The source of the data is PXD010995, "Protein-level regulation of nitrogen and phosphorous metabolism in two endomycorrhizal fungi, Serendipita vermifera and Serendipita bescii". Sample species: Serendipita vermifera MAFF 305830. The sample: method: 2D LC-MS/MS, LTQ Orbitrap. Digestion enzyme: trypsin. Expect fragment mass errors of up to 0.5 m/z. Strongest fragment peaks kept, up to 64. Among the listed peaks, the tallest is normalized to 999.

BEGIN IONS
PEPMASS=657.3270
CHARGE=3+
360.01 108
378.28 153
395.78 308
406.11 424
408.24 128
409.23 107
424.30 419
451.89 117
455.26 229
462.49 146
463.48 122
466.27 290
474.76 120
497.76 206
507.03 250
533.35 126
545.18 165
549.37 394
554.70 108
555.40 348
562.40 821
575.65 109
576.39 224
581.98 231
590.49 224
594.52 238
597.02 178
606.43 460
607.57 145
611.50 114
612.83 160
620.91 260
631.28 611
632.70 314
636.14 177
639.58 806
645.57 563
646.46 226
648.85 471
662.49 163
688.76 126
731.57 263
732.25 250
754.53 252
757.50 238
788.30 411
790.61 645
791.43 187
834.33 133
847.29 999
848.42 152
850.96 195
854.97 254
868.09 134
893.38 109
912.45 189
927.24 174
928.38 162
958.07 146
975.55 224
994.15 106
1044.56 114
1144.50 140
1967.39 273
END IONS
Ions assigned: 378.28 = y4 | 395.78 = y8 2+ | 424.30 = y9 2+ | 497.76 = y10 2+ | 507.03 = y5 | 554.70 = y11 2+ | 562.40 = b11 2+ | 576.39 = y6-H2O | 581.98 = b12-H2O 2+ | 594.52 = y6 | 611.50 = y12 2+ | 639.58 = b13 2+ | 662.49 = b7 | 688.76 = b14 2+ | 732.25 = b15 2+ | 788.30 = b16-H2O 2+ | 790.61 = y8 | 791.43 = y8 M+1 | 847.29 = y9 | 848.42 = y9 M+1 | 893.38 = y18 2+ | 912.45 = b19 2+
Sequences that fit:
1. ALTM(ox)AASSINFGPVSEGSSK | 0.99
Mods: oxidation on M4; Molecular formula: C83H136N22O31S; Intensity explained: 43%; Backbone bonds with an ion: 12 of 19; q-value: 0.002; Protein: Peptidase A1 domain-containing protein (M408DRAFT_177621, A0A0C2WKB8); Order not shown by the fragments: A1-L2, T3-S7, G17-S19